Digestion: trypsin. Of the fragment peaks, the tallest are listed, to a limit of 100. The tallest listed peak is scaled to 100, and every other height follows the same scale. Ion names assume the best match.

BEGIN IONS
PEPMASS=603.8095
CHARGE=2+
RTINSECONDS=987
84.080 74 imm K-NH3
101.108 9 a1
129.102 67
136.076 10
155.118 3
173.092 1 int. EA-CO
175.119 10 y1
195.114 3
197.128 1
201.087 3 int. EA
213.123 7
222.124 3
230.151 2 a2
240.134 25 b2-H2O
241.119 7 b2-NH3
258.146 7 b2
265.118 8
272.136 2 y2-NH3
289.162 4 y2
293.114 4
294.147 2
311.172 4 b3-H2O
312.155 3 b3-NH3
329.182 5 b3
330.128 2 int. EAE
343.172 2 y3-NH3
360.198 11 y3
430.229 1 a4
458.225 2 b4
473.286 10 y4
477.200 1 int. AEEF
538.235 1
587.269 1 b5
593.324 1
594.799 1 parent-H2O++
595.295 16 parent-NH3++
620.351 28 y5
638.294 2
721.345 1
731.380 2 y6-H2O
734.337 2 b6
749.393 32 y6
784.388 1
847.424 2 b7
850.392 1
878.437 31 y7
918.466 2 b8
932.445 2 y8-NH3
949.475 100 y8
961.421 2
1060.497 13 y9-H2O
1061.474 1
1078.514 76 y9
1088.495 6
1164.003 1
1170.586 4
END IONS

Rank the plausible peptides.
{"KEAEEFLANR": "99%"}

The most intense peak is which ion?
m/z 949.475 corresponds to y8, i.e. the last 8 residues (AEEFLANR), charge 1+.

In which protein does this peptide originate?
Clathrin light chain (SMACR_04471, A0A8S8ZYA3), residues 180 to 189.